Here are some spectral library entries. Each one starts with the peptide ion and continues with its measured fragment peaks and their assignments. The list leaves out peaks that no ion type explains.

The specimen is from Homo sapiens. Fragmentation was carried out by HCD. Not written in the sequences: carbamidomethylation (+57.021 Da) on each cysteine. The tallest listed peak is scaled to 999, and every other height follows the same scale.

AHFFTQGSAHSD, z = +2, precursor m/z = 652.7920
110.072	333	imm(H)
120.082	13	imm(F)
181.109	245	a_2
209.105	999	b_2
225.101	23	internal HS
285.137	48	internal HF
340.128	52	y_3-H2O
353.157	20	internal GSAH
356.174	379	b_3
358.137	165	y_3
429.177	30	y_4
503.243	92	b_4
516.204	29	y_5
555.219	35	y_6-H2O
573.233	49	y_6
586.274	35	b_11++
617.272	129	y_11++
643.784	45	p-H2O++
684.262	86	y_7-NH3
802.333	167	y_8
876.403	138	b_8
929.430	39	b_9-H2O
931.406	34	y_9-H2O
947.449	30	b_9
949.409	139	y_9
950.414	166	y_9 M+1
1078.457	47	y_10-H2O
1096.473	360	y_10
Probability correct: 0.99

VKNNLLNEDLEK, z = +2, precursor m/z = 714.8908
129.103	999	y_1-H2O
130.087	66	y_1-NH3
147.113	158	y_1
211.144	27	b_2-NH3
228.171	231	b_2
229.094	57	internal NN
244.093	42	internal NE
245.078	28	internal ED
258.146	103	y_2-H2O
276.157	117	y_2
342.178	98	internal NNL
342.215	93	b_3
359.120	34	internal NED
389.240	163	y_3
439.231	41	b_4-NH3
456.259	34	b_4
472.204	55	internal LNED
504.268	115	y_4
541.347	31	a_5
552.317	53	b_5-NH3
569.344	77	b_5
633.312	98	y_5
656.844	61	y_11-NH3++
665.355	330	y_11++
682.423	64	b_6
706.380	140	p-NH3++
706.880	148	p-NH3++ M+1
730.327	30	y_6-NH3
747.354	345	y_6
860.439	451	y_7
973.527	159	y_8
1040.542	87	b_9
1070.539	26	y_9-NH3
1087.566	206	y_9
1153.636	46	b_10
1183.608	30	y_10-H2O
1184.590	106	y_10-NH3
1201.610	658	y_10
1282.671	46	b_11
Probability correct: 0.99

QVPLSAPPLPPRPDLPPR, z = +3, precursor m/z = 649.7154
175.120	47	y_1
183.114	222	internal LS-H2O
183.150	174	internal PL-CO
200.140	419	a_2
201.124	18	internal LS
210.125	132	b_2-H2O
211.109	23	b_2-NH3
211.145	103	internal PL
228.135	138	b_2
272.173	198	y_2
280.167	61	internal PLS-H2O
298.178	90	internal PLS
308.161	51	b_3-NH3
308.196	19	internal PPL
352.204	28	y_3-NH3
482.311	518	y_4
522.803	80	y_9++
574.003	79	y_16+++
574.340	103	y_16+++ M+1
627.873	82	y_11++
643.707	29	p-H2O+++
667.888	47	y_12-NH3++
676.400	674	y_12++
711.916	119	y_13++
712.421	123	y_13++ M+1
755.434	439	y_14++
811.978	109	y_15++
860.503	999	y_16++
Probability correct: 0.99

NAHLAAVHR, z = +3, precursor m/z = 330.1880
110.072	720	imm(H)
156.594	201	y_2++
157.109	52	y_1-H2O
157.135	82	internal LA-CO
158.094	233	a_2
175.120	648	y_1
181.110	67	internal AH-CO
185.130	78	internal LA
206.129	96	y_3++
209.105	294	internal AH
223.157	180	internal HL-CO
237.136	46	internal VH
241.647	63	y_4++
251.152	233	internal HL
268.494	57	y_7+++
277.167	46	y_5++
294.169	176	y_2-H2O
305.137	92	b_3-H2O
306.119	57	b_3-NH3
312.180	999	y_2
322.191	123	internal AHL
323.148	135	b_3
333.708	48	y_6++
393.227	149	internal AHLA
402.238	59	y_7++
411.249	335	y_3
419.206	59	b_4-NH3
436.232	75	b_4
482.287	439	y_4
490.244	77	b_5-NH3
507.271	139	b_5
553.324	626	y_5
561.283	62	b_6-NH3
578.309	130	b_6
666.409	339	y_6
Probability correct: 0.99

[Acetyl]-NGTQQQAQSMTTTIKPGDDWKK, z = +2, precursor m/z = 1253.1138
129.103	75	y_1-H2O
257.125	75	internal QQ
275.208	36	y_2
315.183	40	internal WK
385.136	39	internal PGDD
461.288	358	y_3
571.215	70	internal PGDDW
576.316	228	y_4
699.313	322	b_6
748.365	40	y_6
827.407	121	y_7-H2O
845.417	999	y_7
879.442	122	b_16++
973.513	419	y_8
1086.600	45	y_9
1166.572	80	y_21-NH3++
1175.081	200	y_21++
1187.645	96	y_10
1199.516	34	b_11-H2O
1244.105	417	p-H2O++
1288.694	82	y_11
1389.736	132	y_12
1520.778	38	y_13
1607.808	151	y_14
1735.866	80	y_15
1806.905	97	y_16
2044.934	80	b_19
Probability correct: 0.90